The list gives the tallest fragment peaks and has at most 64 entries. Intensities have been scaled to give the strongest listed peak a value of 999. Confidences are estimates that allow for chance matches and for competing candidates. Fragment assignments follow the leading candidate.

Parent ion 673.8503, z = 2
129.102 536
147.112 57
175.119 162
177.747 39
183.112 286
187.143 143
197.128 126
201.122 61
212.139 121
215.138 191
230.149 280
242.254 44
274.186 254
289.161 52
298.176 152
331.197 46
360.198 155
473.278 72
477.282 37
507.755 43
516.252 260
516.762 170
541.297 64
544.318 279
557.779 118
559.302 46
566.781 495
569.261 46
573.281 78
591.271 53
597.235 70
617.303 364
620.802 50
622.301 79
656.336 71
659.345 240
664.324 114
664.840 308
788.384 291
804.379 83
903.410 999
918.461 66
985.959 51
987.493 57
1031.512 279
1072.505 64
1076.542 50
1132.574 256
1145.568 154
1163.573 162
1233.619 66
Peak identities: 175.119 -> y1 +R, 289.161 -> y2 +N, 360.198 -> y3 +A, 473.278 -> y4 +I, 544.318 -> y5 +A, 659.345 -> y6 +D, 788.384 -> y7 +E, 903.410 -> y8 +D, 1031.512 -> y9 +K, 516.252 -> y9^2, 1132.574 -> y10 +T, 566.781 -> y10^2, 1233.619 -> y11 +T, 617.303 -> y11^2, 215.138 -> b2 +LT, 559.302 -> b5 +TKD, 987.493 -> b9, 557.779 -> y10-H2O^2, 197.128 -> b2-H2O, 298.176 -> b3-H2O, 541.297 -> b5-H2O, 187.143 -> a2, 664.840 -> parent-H2O^2, 212.139 -> internal TK-H2O, 230.149 -> internal TK, 331.197 -> internal TTK
Sequence: LTTKDEDAIANR (prob. 0.99)
Chemical formula: C55H95N17O22
Error: +1.7 ppm
Backbone bonds with an ion: 11 of 11
Measured neutral mass: 1345.686 Da

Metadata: The sample under study is from Caenorhabditis elegans. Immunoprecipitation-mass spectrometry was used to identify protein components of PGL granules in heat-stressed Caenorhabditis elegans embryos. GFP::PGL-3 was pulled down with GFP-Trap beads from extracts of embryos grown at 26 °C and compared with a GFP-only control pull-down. The sample: material: embryos; treatment: heat stress (26 °C); extract: GFP-Trap immunoprecipitation. Cleavage enzyme: trypsin. Acquisition details: instrument Orbitrap Exploris 480, fragmentation HCD.